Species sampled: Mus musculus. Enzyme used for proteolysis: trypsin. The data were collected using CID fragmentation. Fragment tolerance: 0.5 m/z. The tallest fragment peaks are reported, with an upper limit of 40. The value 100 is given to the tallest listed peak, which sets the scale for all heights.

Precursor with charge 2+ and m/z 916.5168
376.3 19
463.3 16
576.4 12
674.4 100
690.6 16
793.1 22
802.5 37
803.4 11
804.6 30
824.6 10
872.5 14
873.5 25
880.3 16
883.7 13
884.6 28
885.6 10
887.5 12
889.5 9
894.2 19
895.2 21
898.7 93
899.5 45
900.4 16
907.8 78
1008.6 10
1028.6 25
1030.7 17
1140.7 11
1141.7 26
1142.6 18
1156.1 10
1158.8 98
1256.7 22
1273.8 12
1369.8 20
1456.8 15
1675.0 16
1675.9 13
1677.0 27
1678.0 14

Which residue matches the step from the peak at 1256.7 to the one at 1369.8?
They sit 113.1 apart, and that matches leucine or isoleucine (L/I) (residue mass 113.1).

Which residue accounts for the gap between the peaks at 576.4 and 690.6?
Between the peaks lies a gap of 114.2, matching asparagine (N), for which the residue mass is 114.0.

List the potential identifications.
1. [+229.1629]-SNQDQILNNLSK[+229.1629], almost certain, 99%

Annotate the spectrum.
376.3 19 y1
463.3 16 y2
576.4 12 y3
674.4 100 b4
690.6 16 y4
793.1 22 n/a
802.5 37 b5
803.4 11 b5 M+1
804.6 30 y5
824.6 10 n/a
872.5 14 n/a
873.5 25 n/a
880.3 16 n/a
883.7 13 n/a
884.6 28 n/a
885.6 10 n/a
887.5 12 n/a
889.5 9 n/a
894.2 19 n/a
895.2 21 n/a
898.7 93 n/a
899.5 45 n/a
900.4 16 n/a
907.8 78 precursor-18^2
1008.6 10 n/a
1028.6 25 b7
1030.7 17 y7
1140.7 11 y8-18
1141.7 26 y8-17
1142.6 18 n/a
1156.1 10 n/a
1158.8 98 y8
1256.7 22 b9
1273.8 12 y9
1369.8 20 b10
1456.8 15 b11
1675.0 16 n/a
1675.9 13 n/a
1677.0 27 n/a
1678.0 14 n/a

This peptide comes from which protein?
Procollagen C-endopeptidase enhancer 1 (Pcolce, Q61398), residues 446 to 457.

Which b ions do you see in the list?
b4, b5, b7, b9, b10 and b11.

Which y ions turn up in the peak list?
y1, y2, y3, y4, y5, y7, y8 and y9.